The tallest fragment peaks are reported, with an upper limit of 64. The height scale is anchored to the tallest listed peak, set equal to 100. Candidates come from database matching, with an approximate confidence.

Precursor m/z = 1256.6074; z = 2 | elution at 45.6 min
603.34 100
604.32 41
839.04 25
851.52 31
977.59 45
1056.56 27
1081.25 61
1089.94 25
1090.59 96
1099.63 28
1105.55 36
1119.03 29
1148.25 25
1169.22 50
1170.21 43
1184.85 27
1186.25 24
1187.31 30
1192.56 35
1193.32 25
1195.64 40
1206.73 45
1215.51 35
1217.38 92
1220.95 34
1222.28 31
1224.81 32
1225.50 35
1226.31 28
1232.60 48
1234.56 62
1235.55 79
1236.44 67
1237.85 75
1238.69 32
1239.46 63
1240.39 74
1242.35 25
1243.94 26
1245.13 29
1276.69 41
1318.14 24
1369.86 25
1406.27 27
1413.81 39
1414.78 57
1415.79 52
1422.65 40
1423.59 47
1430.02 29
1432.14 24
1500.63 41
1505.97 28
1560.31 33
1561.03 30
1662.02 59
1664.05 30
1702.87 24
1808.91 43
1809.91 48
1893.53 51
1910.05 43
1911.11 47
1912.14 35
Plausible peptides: unknown

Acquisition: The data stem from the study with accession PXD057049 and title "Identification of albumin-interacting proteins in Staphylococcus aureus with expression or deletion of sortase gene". The sample comes from Staphylococcus aureus. Sample details: genotype: srtA deletion; treatment: albumin bait; extract: albumin pull-down. The proteins underwent trypsin digestion. Measured on LTQ Orbitrap Elite (CID). Expect fragment mass errors of up to 0.5 m/z.